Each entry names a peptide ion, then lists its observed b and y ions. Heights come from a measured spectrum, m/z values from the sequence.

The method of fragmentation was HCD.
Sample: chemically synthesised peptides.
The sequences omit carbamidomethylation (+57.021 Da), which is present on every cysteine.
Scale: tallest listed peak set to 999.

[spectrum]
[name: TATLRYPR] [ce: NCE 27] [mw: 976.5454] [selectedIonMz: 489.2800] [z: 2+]
Mass	height	Ion
173.092	999	b2
175.119	496	y1
272.172	338	y2
274.140	311	b3
296.172	57	y4++
352.714	180	y5++
387.224	25	b4
402.224	29	b7++
403.238	297	y6++
435.235	617	y3
438.756	267	y7++
543.325	433	b5
591.336	57	y4
704.420	49	y5
706.388	268	b6
803.441	224	b7
805.468	103	y6

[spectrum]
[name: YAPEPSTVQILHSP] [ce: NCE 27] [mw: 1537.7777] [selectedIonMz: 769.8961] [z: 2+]
Mass	height	Ion
116.071	15	y1
203.103	52	y2
235.108	97	b2
332.160	31	b3
340.162	65	y3
453.246	45	y4
461.203	78	b4
491.272	8	y9++
539.798	588	y10++
558.256	4	b5
566.330	30	y5
604.320	33	y11++
652.846	999	y12++
668.848	5	b12++
688.364	90	y13++
694.388	48	y6
712.364	9	b13++
746.336	4	b7
793.457	25	y7
845.404	4	b8
894.504	28	y8
973.463	5	b9
981.536	33	y9
1078.589	540	y10
1086.547	4	b10
1199.631	4	b11
1207.632	27	y11
1304.684	93	y12
1336.690	8	b12
1375.722	3	y13

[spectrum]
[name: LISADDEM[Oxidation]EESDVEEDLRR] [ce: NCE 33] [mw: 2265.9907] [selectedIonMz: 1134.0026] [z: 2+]
Mass	height	Ion
175.119	782	y1
227.175	191	b2
444.304	999	y3
500.271	167	b5
559.331	160	y4
559.775	126	y9++
615.298	178	b6
624.297	181	y10++
688.374	139	y5
744.341	207	b7
762.336	164	y12++
817.416	177	y6
826.857	511	y13++
884.371	662	y14++
916.485	724	y7
1020.919	194	y17++
1118.544	160	y9
1247.586	170	y10
1351.521	150	b12